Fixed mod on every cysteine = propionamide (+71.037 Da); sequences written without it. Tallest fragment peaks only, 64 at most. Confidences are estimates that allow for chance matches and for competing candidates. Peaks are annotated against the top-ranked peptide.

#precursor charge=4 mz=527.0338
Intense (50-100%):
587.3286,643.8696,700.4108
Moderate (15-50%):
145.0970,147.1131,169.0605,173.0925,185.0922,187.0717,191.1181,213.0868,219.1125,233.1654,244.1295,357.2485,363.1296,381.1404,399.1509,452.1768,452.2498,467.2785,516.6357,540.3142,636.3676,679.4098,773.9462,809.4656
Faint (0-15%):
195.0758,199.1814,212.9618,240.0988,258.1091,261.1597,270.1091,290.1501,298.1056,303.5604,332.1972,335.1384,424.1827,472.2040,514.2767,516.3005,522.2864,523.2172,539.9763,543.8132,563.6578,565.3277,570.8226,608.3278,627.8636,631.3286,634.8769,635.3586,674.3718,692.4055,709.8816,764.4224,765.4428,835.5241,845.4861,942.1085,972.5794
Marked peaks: y1 +K = 147.1131 | y3 +PL = 357.2485 | y6 +PPQ = 679.4098 | y7 +R = 835.5241 | y8 +H = 972.5794 | y9++ +N = 543.8132 | y10++ +S = 587.3286 | y11++ +L = 643.8696 | y12++ +L = 700.4108 | y12+++ = 467.2785 | y13++ +F = 773.9462 | y13+++ = 516.3005 | y14++ +A = 809.4656 | y14+++ = 539.9763 | y15+++ +A = 563.6578 | b2 +EG = 187.0717 | y11-NH3++ = 635.3586 | b2-H2O = 169.0605 | b3-H2O = 298.1056 | b4-H2O = 399.1509 | internal-TA-CO = 145.0970 | internal-TA = 173.0925 | internal-AF-CO = 191.1181 | internal-AF = 219.1125 | internal-FL-CO = 233.1654 | internal-TAA = 244.1295 | internal-FL = 261.1597 | internal-AAF = 290.1501 | internal-AFL = 332.1972 | y14+++ M+1 = 540.3142
Proposed peptides:
1. EGETAAFLLSNHRPPQPLK	99%
Modifications: none
Theoretical neutral mass: 2104.1065 Da
Share of listed intensity explained: 65%
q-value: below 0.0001
Protein match: Carbonic anhydrase (CA13, G3MX64)
Observed mass: 2104.106 Da
Residues the ladder does not order: E1-G2, E3-T4, P14-Q16, P17-L18

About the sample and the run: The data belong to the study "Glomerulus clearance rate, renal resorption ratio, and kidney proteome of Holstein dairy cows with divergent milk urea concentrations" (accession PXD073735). Taxonomy: Bos taurus. Experimental condition: strain: German Holstein; material: kidney cortex and medulla; medium: total mixed ration, 15% crude protein. For digestion, trypsin was used. The peptides were measured on Q Exactive HF.